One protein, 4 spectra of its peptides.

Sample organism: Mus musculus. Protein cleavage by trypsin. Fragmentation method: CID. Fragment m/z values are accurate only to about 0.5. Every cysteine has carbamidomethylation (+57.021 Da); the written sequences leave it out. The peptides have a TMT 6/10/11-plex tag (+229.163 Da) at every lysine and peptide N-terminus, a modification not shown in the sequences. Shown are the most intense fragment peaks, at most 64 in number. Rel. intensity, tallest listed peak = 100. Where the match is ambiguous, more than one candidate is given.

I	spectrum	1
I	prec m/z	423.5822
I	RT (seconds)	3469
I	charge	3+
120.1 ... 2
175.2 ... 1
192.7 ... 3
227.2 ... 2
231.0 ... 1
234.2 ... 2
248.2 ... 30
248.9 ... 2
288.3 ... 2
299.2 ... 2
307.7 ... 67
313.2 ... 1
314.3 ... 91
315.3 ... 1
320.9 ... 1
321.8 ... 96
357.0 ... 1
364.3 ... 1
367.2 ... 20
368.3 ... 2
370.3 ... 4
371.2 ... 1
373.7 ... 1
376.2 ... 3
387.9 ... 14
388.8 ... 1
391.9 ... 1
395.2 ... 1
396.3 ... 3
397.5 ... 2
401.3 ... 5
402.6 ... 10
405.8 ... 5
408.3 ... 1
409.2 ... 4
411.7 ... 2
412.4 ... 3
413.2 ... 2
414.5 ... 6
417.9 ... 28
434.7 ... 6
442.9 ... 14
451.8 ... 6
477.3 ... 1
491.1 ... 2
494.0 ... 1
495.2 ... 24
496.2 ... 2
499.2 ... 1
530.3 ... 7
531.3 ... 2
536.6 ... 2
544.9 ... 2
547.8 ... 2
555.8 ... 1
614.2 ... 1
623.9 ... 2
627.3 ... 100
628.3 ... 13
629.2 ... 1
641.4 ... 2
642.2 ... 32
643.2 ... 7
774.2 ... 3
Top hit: HQFPEILR, secure, 99%
Peak labels:
| m/z | ion |
|---|---|
| 248.2 | b2²⁺ |
| 314.3 | y5²⁺ |
| 321.8 | b3²⁺ |
| 367.2 | b1 |
| 368.3 | b1 iso1 |
| 370.3 | b4²⁺ |
| 387.9 | y6²⁺ |
| 401.3 | y3 |
| 417.9 | precursor-H2O³⁺ |
| 434.7 | b5²⁺ |
| 442.9 | y7-H2O²⁺ |
| 451.8 | y7²⁺ |
| 495.2 | b2 |
| 496.2 | b2 iso1 |
| 530.3 | y4 |
| 531.3 | y4 iso1 |
| 627.3 | y5 |
| 628.3 | y5 iso1 |
| 642.2 | b3 |
| 643.2 | b3 iso1 |

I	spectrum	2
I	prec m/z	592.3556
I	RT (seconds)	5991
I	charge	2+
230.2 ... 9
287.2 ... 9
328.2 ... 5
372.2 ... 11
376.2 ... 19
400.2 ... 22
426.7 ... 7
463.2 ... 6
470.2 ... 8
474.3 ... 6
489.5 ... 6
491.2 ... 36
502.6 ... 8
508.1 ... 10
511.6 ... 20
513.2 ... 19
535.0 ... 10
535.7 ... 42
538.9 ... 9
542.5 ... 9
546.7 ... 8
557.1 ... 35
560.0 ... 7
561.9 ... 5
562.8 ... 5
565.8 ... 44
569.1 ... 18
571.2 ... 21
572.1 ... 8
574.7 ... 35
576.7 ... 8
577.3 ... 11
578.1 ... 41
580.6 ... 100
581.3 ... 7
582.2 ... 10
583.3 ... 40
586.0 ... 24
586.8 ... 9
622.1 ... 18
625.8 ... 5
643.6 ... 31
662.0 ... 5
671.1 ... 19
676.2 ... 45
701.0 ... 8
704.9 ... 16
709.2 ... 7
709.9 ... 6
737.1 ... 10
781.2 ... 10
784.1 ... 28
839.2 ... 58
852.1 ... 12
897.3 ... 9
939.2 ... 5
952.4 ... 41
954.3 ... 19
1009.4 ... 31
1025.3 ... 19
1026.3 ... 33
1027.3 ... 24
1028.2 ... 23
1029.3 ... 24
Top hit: GILYYIGR, secure, 99%
Peak labels:
| m/z | ion |
|---|---|
| 287.2 | b1 |
| 372.2 | a2 |
| 400.2 | b2 |
| 508.1 | y4 |
| 513.2 | b3 |
| 583.3 | precursor-H2O²⁺ |
| 671.1 | y5 |
| 676.2 | b4 |
| 784.1 | y6 |
| 839.2 | b5 |
| 897.3 | y7 |
| 952.4 | b6 |
| 1009.4 | b7 |

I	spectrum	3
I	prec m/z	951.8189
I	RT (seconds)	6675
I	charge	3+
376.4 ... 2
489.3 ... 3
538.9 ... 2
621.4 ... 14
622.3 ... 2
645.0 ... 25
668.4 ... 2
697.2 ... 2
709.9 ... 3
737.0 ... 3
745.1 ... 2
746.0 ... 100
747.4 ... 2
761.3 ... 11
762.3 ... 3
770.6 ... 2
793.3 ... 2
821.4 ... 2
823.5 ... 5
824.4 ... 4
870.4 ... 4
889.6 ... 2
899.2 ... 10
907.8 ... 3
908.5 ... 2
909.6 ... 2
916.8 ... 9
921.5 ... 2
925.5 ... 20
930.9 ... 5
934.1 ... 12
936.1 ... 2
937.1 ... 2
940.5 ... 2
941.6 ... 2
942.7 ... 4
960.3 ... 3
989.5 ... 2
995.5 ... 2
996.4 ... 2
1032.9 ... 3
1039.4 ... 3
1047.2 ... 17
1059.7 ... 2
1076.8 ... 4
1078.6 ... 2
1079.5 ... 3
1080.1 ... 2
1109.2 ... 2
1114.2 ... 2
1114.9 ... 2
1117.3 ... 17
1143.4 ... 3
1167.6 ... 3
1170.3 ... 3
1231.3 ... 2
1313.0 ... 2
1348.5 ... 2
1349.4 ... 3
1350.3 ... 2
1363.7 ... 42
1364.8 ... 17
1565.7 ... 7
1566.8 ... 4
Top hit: YLDSLRVPDSDPVQYDFVWGPR, secure, 99%
Peak labels:
| m/z | ion |
|---|---|
| 538.9 | b7²⁺ |
| 621.4 | b3 |
| 622.3 | b3 iso1 |
| 645.0 | b9²⁺ |
| 737.0 | b11-H2O²⁺ |
| 746.0 | b11²⁺ |
| 761.3 | y6 |
| 762.3 | y6 iso1 |
| 889.6 | y15²⁺ |
| 899.2 | b14-H2O²⁺ |
| 1039.4 | y8 |
| 1047.2 | b16²⁺ |
| 1117.3 | y19²⁺ |
| 1167.6 | y9 |
| 1170.3 | b18²⁺ |
| 1231.3 | y21²⁺ |
| 1363.7 | y11 |
| 1364.8 | y11 iso1 |
| 1565.7 | y13 |
| 1566.8 | y13 iso1 |

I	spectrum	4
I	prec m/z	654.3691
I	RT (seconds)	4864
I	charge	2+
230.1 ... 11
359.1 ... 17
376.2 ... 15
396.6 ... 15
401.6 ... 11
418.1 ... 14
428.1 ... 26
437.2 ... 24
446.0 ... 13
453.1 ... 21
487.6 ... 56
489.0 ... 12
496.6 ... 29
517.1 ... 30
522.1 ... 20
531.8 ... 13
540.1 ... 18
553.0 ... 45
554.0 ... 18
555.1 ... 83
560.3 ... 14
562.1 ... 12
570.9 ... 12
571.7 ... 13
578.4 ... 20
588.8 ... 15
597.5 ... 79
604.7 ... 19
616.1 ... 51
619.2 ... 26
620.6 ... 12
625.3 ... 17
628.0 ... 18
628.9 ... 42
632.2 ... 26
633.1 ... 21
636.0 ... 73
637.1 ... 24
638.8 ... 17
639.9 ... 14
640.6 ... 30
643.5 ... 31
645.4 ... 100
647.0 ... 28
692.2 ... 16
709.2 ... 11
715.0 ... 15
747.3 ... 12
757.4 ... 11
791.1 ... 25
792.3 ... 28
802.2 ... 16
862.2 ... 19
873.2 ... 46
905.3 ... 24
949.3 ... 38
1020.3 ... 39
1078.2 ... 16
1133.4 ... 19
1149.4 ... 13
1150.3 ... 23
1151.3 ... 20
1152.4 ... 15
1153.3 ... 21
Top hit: ESAVWAFLR, secure, 99%
Peak labels:
| m/z | ion |
|---|---|
| 359.1 | b1 |
| 418.1 | a2 or y3-NH3 |
| 428.1 | b2-H2O |
| 446.0 | b2 |
| 489.0 | a3 or y4-NH3 |
| 517.1 | b3 |
| 616.1 | b4 |
| 645.4 | precursor-H2O²⁺ |
| 692.2 | y5 |
| 791.1 | y6 |
| 802.2 | b5 |
| 862.2 | y7 |
| 873.2 | b6 |
| 949.3 | y8 |
| 1020.3 | b7 |
| 1133.4 | b8 |

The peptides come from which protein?
Melanoma-associated antigen E1 (Magee1, Q6PCZ4).

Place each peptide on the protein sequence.
HQFPEILR (495-502), GILYYIGR (731-738), ESAVWAFLR (815-823), YLDSLRVPDSDPVQYDFVWGPR (844-865).

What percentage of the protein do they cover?
The peptides cover 47 of the 918 residues, i.e. 5%.